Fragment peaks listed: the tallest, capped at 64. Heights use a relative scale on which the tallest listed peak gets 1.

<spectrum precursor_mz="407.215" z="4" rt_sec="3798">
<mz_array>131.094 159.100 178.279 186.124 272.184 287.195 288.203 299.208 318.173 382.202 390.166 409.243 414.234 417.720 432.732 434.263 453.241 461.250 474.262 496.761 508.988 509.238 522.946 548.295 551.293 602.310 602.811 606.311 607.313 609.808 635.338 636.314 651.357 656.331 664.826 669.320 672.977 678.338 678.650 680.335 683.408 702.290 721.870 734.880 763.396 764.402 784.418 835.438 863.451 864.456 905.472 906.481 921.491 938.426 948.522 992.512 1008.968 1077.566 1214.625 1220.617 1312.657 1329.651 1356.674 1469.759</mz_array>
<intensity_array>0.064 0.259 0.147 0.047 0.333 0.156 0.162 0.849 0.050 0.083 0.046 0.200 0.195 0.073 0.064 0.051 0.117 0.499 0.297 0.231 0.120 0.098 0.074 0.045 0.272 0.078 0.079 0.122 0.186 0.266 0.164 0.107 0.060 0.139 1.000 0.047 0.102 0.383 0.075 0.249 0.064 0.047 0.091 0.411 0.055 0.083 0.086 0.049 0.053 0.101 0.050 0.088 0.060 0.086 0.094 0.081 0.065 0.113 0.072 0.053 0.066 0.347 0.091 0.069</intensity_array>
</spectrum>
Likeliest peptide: APLDHELAQEPHLR
Certainty: 99%
Matched intensity: 69%
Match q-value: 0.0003
Order taken from the database: A1-P2, E10-P11
Matched peaks: 288.203 y2 +LR; 651.357 y5 +EPH; 159.100 z1 +R; 272.184 z2 +L; 409.243 z3 +H; 635.338 z5 +EP; 318.173 z5^2+; 763.396 z6 +Q; 382.202 z6^2+; 417.720 z7^2+ +A; 474.262 z8^2+ +L; 607.313 z10^2+ +HE; 664.826 z11^2+ +D; 186.124 c2 +AP; 299.208 c3 +L; 414.234 c4 +D; 551.293 c5 +H; 680.335 c6 +E; 864.456 c8 +LA; 432.732 c8^2+; 992.512 c9 +Q; 496.761 c9^2+; 609.808 c11^2+ +EP; 678.338 c12^2+ +H; 734.880 c13^2+ +L; 764.402 z6+1; 835.438 z7+1; 948.522 z8+1; 1077.566 z9+1; 1214.625 z10+1; 1329.651 z11+1; 863.451 c8-1

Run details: The sample analysed here came from Mus musculus. Recorded for this sample: material: hippocampal synaptosomes; treatment: DSSO cross-linking. Digestion protease: trypsin. Instrument = LTQ Orbitrap; fragmentation = ETD.